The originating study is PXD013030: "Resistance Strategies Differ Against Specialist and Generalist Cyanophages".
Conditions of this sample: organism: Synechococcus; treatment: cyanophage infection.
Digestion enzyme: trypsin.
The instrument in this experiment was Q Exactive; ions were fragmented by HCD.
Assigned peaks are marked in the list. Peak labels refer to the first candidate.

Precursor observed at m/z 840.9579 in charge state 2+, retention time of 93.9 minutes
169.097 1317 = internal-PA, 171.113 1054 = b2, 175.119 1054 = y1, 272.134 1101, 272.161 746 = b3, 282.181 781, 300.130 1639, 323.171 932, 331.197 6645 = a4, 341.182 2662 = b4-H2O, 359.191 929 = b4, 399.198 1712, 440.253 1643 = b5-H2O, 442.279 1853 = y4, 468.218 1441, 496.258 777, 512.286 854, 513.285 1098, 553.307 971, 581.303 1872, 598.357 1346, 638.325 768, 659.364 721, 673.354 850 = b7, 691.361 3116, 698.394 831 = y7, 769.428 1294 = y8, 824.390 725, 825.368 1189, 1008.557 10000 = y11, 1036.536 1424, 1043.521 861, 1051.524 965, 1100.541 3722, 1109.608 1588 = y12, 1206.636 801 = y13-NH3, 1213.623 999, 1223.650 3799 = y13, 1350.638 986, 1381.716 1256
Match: AVTSVNTPAAANAAPVAR
Certainty: very strong
PTMs: none
Molecular formula: C71H121N23O24
Calculated monoisotopic mass: 1679.8955 Da
Mass error: +3.4 ppm
Matched intensity: 54%
Backbone bonds with an ion: 10 of 17